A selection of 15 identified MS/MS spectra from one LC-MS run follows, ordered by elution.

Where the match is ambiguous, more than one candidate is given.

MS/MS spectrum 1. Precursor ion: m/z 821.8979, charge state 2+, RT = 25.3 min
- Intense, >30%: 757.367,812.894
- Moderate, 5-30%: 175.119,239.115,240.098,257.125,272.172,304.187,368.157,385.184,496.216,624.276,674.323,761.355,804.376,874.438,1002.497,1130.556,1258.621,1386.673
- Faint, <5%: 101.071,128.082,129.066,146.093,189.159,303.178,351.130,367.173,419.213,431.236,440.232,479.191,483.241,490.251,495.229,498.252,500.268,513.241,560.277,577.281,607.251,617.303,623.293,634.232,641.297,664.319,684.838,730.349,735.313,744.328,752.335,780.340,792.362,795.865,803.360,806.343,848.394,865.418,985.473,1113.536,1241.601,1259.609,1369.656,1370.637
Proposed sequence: QQQQQQLSGGEQQR (99%)
Assignments: a1 (101.071), y1 (175.119), b2-18 (239.115), b2-17 (240.098), b2 (257.125), y2 (303.178), b3-18 (367.173), b3-17 (368.157), b3 (385.184), y3 (431.236), b4-18 (495.229), b4-17 (496.216), b4 (513.241), y4 (560.277), y5 (617.303), b5-18 (623.293), b5-17 (624.276), b5 (641.297), y6 (674.323), y12-18^2 (684.838), y7-17 (744.328), b6-17 (752.335), y7 (761.355), precursor-18^2 (812.894), b7-17 (865.418), y8 (874.438), y9-17 (985.473), y9 (1002.497), y10-17 (1113.536), y10 (1130.556), y11 (1258.621), y12-17 (1369.656), y12 (1386.673)

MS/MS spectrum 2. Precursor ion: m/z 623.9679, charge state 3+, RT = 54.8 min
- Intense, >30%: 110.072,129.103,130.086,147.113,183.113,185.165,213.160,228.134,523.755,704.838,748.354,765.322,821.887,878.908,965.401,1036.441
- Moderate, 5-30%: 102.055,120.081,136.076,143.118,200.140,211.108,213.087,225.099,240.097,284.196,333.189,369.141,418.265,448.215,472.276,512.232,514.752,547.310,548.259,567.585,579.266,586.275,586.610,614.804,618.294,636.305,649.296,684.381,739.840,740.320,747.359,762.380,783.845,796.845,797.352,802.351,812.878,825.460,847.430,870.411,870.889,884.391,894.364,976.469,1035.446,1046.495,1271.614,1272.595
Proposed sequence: LNFSHGTHEYHEGTIK (99%)
Assignments: imm. E (102.055), imm. H (110.072), imm. F (120.081), y1-18 (129.103), y1-17 (130.086), imm. Y (136.076), y1 (147.113), a2 (200.140), b2-17 (211.108), int(SH) (225.099), b2 (228.134), y4 (418.265), b9^2 (512.232), y5 (547.310), y9-18^2 (548.259), y15^3 (586.275), y15^3+i (586.610), precursor-17^3 (618.294), y11^2 (636.305), y12^2 (704.838), y13-17^2 (739.840), y13^2 (748.354), b14-18^2 (796.845), b14-17^2 (797.352), y14-18^2 (812.878), y14^2 (821.887), y7 (847.430), y15^2 (878.908), y8 (976.469), y11 (1271.614)

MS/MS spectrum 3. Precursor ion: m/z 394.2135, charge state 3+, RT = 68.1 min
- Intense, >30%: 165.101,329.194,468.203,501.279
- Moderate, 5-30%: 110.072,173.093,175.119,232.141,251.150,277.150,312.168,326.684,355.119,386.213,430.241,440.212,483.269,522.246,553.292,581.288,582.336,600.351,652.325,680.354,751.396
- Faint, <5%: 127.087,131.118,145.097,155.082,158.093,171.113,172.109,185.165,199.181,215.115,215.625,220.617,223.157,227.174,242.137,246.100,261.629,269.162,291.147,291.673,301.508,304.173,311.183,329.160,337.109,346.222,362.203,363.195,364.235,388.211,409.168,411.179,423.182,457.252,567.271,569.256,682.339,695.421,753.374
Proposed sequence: GC[Carbamidomethyl]HLLVATPGR (98%)
Assignments: imm. H (110.072), int(PG-28) (127.087), int(AT-28) (145.097), int(PG) (155.082), y1-17 (158.093), y3^2 (165.101), int(VA) (171.113), int(AT) (173.093), y1 (175.119), int(LL-28) (199.181), y2-17 (215.115), y4^2 (215.625), int(HL-28) (223.157), int(LL) (227.174), y2 (232.141), y5-18^2 (242.137), int(HL) (251.150), b5^2 (291.147), y6-18^2 (291.673), y3-18 (311.183), y3-17 (312.168), y3 (329.194), b3-18 (337.109), b3 (355.119), int(HLL) (364.235), precursor-18^3 (388.211), int(C[Carbamidomethyl]HL) (411.179), y4 (430.241), a4 (440.212), b4 (468.203), y5-18 (483.269), y5 (501.279), a5 (553.292), b5 (581.288), y6-18 (582.336), y6 (600.351), b6 (680.354), y7-18 (695.421), b7 (751.396)

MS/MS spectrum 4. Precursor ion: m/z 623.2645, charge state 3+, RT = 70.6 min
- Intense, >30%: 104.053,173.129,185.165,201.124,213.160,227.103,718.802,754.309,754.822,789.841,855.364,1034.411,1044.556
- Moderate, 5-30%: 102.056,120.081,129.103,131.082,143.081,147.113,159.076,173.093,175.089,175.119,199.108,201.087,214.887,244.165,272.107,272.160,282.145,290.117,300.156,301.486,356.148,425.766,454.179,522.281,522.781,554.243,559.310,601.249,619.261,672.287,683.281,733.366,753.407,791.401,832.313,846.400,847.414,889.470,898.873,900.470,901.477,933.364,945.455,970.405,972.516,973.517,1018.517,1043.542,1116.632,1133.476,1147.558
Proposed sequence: ASMAAAEEEEEEEMRR (99%)
Assignments: imm. E (102.056), imm. M (104.053), a2 (131.082), b2 (159.076), y1 (175.119), b3-18 (272.107), b3 (290.117), y8^2 (554.243), y10^2 (683.281), y11^2 (718.802), y12^2 (754.309), y13^2 (789.841), y14^2 (855.364), y15^2 (898.873)
Likely co-fragmented peptide: IVTTC[Carbamidomethyl]AFM[Oxidation]C[Carbamidomethyl]K (2+, m/z 623.79): y1 (147.113), b2 (213.160), y3 (454.179), y4 (601.249), y5 (672.287), y6 (832.313), y7 (933.364), y8 (1034.411), y9 (1133.476)

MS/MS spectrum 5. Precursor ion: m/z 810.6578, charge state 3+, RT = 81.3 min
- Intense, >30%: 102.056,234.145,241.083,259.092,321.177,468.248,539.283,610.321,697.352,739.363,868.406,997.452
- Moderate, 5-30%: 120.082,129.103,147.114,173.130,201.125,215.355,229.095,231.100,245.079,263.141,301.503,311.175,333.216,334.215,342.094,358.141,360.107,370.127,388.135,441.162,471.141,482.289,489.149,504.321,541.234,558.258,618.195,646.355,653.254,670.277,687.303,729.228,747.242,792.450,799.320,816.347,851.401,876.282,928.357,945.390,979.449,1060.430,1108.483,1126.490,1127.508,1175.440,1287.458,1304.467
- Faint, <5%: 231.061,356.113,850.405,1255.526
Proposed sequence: SLNNEEEEDDEEEEEAAFSSK (99%)
Assignments: imm. E (102.056), imm. F (120.082), y1-18 (129.103), y1 (147.114), a2 (173.130), b2 (201.125), int(NN) (229.095), int(DD) (231.061), int(EE-28) (231.100), y2 (234.145), int(EE-18) (241.083), int(ED) (245.079), int(EE) (259.092), y3 (321.177), int(EDD-18) (342.094), int(EDD) (360.107), int(EEE-18) (370.127), int(EEE) (388.135), y4 (468.248), int(EEDD) (489.149), y5 (539.283), b5-17 (541.234), b5 (558.258), y6 (610.321), b6-17 (670.277), b6 (687.303), y7 (739.363), b7-17 (799.320), b7 (816.347), y8-18 (850.405), y8 (868.406), b8-17 (928.357), b8 (945.390), y9-18 (979.449), y9 (997.452), y10-18 (1108.483), y10 (1126.490), b10 (1175.440), y11 (1255.526), b11-17 (1287.458), b11 (1304.467)

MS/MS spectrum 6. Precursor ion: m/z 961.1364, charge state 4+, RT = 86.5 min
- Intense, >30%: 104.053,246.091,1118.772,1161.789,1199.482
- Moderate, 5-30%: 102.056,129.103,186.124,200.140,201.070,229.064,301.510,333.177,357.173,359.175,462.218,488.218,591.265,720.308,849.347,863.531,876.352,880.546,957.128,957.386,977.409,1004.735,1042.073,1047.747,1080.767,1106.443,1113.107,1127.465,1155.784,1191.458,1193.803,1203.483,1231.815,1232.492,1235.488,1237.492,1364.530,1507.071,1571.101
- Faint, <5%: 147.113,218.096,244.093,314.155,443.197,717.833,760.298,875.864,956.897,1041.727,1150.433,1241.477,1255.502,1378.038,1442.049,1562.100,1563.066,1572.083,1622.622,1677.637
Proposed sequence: MNIENVEEEEDKEEEEDKEEEEEQEEEEGEK (99%)
Assignments: imm. E (102.056), imm. M (104.053), y1-18 (129.103), y1 (147.113), a2 (218.096), b2-17 (229.064), int(EN) (244.093), b2 (246.091), y3 (333.177), b3 (359.175), y4 (462.218), b4 (488.218), y5 (591.265), y6 (720.308), y7 (849.347), y14^2 (875.864), precursor-17^4 (956.897), y8 (977.409), y24^3 (1004.735), y25^3 (1047.747), y26^3 (1080.767), y9 (1106.443), y27^3 (1118.772), y28^3 (1161.789), y19^2 (1191.458), y29^3 (1199.482), b30^3 (1232.492), y10 (1235.488), y30^3 (1237.492), y20^2 (1255.502), y11 (1364.530), y23^2 (1442.049), y25-18^2 (1562.100), y25^2 (1571.101), y13 (1622.622), y27^2 (1677.637)

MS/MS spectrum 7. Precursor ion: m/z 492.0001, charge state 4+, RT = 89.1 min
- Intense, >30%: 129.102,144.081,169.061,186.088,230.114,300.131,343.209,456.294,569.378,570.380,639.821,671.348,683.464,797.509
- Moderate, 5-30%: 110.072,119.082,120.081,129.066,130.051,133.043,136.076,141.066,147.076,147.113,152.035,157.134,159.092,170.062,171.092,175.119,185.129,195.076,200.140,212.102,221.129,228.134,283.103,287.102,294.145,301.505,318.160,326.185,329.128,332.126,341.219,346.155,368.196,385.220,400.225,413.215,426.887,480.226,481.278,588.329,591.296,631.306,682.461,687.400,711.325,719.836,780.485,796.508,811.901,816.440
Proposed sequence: TQIALC[Carbamidomethyl]PNNHEVHIYR (99%)
Assignments: imm. H (110.072), imm. C(cam) (133.043), imm. Y (136.076), y1 (175.119), b2-18 (212.102), b2 (230.114), y10^3 (426.887), y11^3 (480.226), y4 (588.329), y9^2 (591.296), y10-17^2 (631.306), y10^2 (639.821), y5 (687.400), y11-17^2 (711.325), y11^2 (719.836), y13^2 (811.901), y6 (816.440)
Likely co-fragmented peptide: GQNLLLPAR (2+, m/z 491.30): b2 (186.088), b3 (300.131), y3 (343.209), b4 (413.215), y4 (456.294), y5 (569.378), y6 (682.461), y7 (796.508)

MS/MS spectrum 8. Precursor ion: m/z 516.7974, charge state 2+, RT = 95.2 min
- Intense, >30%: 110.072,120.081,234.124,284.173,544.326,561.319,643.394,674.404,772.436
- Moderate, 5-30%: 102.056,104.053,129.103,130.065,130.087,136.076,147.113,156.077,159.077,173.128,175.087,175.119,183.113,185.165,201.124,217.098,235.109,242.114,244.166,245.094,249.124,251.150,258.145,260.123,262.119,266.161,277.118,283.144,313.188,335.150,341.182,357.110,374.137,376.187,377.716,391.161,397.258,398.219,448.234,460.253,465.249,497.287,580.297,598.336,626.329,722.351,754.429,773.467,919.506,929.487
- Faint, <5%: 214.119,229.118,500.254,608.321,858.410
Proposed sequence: TGTVIILC[Carbamidomethyl]R (99%)
Assignments: b2 (159.077), y1 (175.119), b3-18 (242.114), b3 (260.123), y2 (335.150), b4-18 (341.182), y3 (448.234), y4 (561.319), y5 (674.404), y6 (773.467)

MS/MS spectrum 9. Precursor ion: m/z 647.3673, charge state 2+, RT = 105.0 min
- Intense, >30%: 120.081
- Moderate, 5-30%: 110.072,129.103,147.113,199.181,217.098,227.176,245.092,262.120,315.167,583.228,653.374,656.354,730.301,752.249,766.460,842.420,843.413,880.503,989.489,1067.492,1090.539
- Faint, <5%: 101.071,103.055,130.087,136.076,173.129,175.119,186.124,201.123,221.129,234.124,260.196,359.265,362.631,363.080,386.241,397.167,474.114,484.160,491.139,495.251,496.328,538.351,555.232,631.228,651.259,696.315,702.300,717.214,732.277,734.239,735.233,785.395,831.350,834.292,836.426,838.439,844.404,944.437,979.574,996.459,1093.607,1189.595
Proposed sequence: LSNVNIDIIHR (90%)
Assignments: imm. H (110.072), a2 (173.129), y1 (175.119), b2 (201.123), b3 (315.167), y4 (538.351), y5 (653.374), y6 (766.460), y7 (880.503), y8 (979.574), y9 (1093.607)

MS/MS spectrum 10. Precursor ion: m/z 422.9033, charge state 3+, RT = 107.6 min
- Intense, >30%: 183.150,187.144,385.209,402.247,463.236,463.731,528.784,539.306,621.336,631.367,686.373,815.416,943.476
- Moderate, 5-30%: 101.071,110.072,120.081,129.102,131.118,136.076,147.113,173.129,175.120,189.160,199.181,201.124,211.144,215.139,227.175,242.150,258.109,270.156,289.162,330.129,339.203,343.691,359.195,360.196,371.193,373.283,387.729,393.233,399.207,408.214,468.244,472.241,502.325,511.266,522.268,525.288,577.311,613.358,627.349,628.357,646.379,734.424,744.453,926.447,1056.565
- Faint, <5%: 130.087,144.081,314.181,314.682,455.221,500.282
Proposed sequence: LPIQEFHLNR (99%)
Assignments: imm. Q (101.071), imm. H (110.072), imm. F (120.081), y1 (175.120), a2 (183.150), b2 (211.144), int(IQ) (242.150), int(QE) (258.109), y4^2 (270.156), y2 (289.162), int(PIQ) (339.203), y5^2 (343.691), int(IQE) (371.193), y9^3 (385.209), y6-18^2 (399.207), y3 (402.247), y6^2 (408.214), y7-18^2 (463.236), y7-17^2 (463.731), int(PIQE) (468.244), y7^2 (472.241), y8^2 (528.784), y4 (539.306), y9^2 (577.311), y5 (686.373), y6 (815.416), y7-17 (926.447), y7 (943.476), y8 (1056.565)

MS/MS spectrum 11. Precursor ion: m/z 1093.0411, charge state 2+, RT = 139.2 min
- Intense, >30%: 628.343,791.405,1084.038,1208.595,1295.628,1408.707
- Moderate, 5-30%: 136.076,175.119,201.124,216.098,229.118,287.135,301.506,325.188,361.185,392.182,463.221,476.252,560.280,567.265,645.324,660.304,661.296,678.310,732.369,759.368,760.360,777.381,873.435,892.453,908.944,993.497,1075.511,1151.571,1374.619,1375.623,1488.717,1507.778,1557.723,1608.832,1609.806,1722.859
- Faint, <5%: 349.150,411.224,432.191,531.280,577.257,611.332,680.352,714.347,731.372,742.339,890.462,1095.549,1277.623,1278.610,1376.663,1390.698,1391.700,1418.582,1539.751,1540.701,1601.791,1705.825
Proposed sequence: DLYANTVLSGGTSMFPGIADR (90%)
Assignments: imm. Y (136.076), y1 (175.119), a2 (201.124), int(NT) (216.098), b2 (229.118), int(ANT) (287.135), int(YAN) (349.150), y3 (361.185), b3 (392.182), b4 (463.221), y5 (531.280), y11-18^2 (567.265), b5 (577.257), y6 (628.343), b6-18 (660.304), b6-17 (661.296), b6 (678.310), b7-18 (759.368), b7-17 (760.360), b7 (777.381), b8-17 (873.435), b8 (890.462), y9 (993.497), precursor-18^2 (1084.038), y11 (1151.571), y12 (1208.595), y13 (1295.628), y14-18 (1390.698), y14-18+i (1391.700), y14 (1408.707), y15 (1507.778), b15-17 (1540.701), b15 (1557.723), y16 (1608.832), y17-17 (1705.825), y17 (1722.859)

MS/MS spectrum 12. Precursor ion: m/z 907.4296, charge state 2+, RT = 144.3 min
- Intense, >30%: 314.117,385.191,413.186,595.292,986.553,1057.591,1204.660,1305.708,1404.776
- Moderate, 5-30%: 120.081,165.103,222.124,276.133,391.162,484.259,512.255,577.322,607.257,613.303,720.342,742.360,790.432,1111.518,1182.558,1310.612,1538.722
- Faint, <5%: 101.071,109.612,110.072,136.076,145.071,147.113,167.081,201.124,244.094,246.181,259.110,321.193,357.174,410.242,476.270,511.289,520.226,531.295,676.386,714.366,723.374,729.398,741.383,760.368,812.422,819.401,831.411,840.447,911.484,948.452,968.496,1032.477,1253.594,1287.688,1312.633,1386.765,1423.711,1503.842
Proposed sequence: FQDLGAAYEVLSDEEK (90%)
Assignments: imm. Q (101.071), imm. F (120.081), imm. Y (136.076), y1 (147.113), b2-17 (259.110), b2 (276.133), b3 (391.162), y4 (520.226), y5 (607.257), y6 (720.342), y7 (819.401), y8 (948.452), y9 (1111.518), y10 (1182.558), y11 (1253.594), y12 (1310.612), y13 (1423.711), b14 (1538.722)

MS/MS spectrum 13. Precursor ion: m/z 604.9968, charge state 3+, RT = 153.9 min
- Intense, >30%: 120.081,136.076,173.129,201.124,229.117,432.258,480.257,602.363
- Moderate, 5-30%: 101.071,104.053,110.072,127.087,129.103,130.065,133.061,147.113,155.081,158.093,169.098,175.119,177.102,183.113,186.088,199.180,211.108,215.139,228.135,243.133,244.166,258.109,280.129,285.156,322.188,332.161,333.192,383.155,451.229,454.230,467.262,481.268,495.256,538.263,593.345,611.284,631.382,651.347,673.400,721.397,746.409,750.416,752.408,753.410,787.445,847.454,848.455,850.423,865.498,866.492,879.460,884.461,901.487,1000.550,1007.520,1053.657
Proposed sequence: EVGDVSILVNNAGIVTGR (99%)
Assignments: y1-17 (158.093), y1 (175.119), a2 (201.124), b2-18 (211.108), b2 (229.117), y3 (333.192), b4-18 (383.155), y4 (432.258), y6 (602.363), y7 (673.400), y8 (787.445), y9-17 (884.461), y9 (901.487), y10 (1000.550)
Likely co-fragmented peptide: SLQEVLSEFR (2+, m/z 604.32): y2 (322.188), y3 (451.229), y4 (538.263), y5 (651.347), y6 (750.416), y7 (879.460), y8 (1007.520)

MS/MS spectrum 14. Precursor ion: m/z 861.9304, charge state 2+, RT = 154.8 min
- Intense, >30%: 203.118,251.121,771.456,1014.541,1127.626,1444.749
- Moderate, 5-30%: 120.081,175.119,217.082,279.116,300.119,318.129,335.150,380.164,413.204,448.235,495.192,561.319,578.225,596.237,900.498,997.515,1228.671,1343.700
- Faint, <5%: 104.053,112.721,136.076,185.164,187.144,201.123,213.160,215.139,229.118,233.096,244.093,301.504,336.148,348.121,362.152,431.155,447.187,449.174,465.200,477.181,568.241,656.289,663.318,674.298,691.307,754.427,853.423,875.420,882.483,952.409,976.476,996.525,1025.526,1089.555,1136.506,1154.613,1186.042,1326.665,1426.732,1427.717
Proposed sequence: FMTDTINEPILLC[Carbamidomethyl]R (99%)
Assignments: imm. M (104.053), imm. F (120.081), y1 (175.119), int(TI-28) (187.144), int(TI) (215.139), int(TD) (217.082), int(MT) (233.096), int(NE) (244.093), a2 (251.121), b2 (279.116), int(TDT-18) (300.119), int(TDT) (318.129), y2 (335.150), int(MTD) (348.121), b3-18 (362.152), b3 (380.164), y3 (448.235), int(MTDT) (449.174), b4-18 (477.181), b4 (495.192), y4 (561.319), a5 (568.241), b5-18 (578.225), b5 (596.237), b6-18 (691.307), y6-17 (754.427), y6 (771.456), precursor-17^2 (853.423), y7-18 (882.483), y7 (900.498), b8 (952.409), y8-18 (996.525), y8-17 (997.515), y8 (1014.541), y9 (1127.626), y10 (1228.671), y11-17 (1326.665), y11 (1343.700), y12-18 (1426.732), y12-17 (1427.717), y12 (1444.749)

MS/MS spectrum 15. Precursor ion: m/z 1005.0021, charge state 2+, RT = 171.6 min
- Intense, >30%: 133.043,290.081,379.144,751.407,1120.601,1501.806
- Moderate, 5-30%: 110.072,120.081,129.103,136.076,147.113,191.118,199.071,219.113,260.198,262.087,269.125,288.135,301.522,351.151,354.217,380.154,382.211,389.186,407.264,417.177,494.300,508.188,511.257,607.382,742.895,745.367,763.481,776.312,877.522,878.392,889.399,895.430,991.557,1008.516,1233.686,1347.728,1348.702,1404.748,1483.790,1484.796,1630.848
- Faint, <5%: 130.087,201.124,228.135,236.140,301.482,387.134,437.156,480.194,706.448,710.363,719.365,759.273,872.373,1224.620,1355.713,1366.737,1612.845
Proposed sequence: AFC[Carbamidomethyl]EPGNIENNGVLSFIK (90%)
Assignments: imm. F (120.081), y1-18 (129.103), y1-17 (130.087), imm. C(cam) (133.043), y1 (147.113), a2 (191.118), int(LS) (201.124), b2 (219.113), int(NI) (228.135), y2 (260.198), int(C[Carbamidomethyl]E-28) (262.087), int(PGN) (269.125), int(C[Carbamidomethyl]E) (290.081), a3 (351.151), b3 (379.144), int(PGNI) (382.211), int(C[Carbamidomethyl]EP) (387.134), y3 (407.264), a4 (480.194), y4 (494.300), b4 (508.188), y5 (607.382), y6 (706.448), y14-17^2 (742.895), y14^2 (751.407), b7-17 (759.273), y7 (763.481), b7 (776.312), b8-17 (872.373), y8 (877.522), b8 (889.399), y9 (991.557), y10 (1120.601), y11 (1233.686), y12 (1347.728), y13 (1404.748), y14-18 (1483.790), y14-17 (1484.796), y14 (1501.806), y15-18 (1612.845), y15 (1630.848)

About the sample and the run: Automated in-StageTip (PreOmics iST) lysis, reduction and alkylation at 95 °C, trypsin/LysC digestion; eukaryotic peptides fractionated into 8 high-pH reversed-phase fractions; nanoLC on uPAC micropillar columns, label-free DDA on Q Exactive HF-X. Enzymatic digestion was performed using trypsin. Peptides were fragmented with HCD.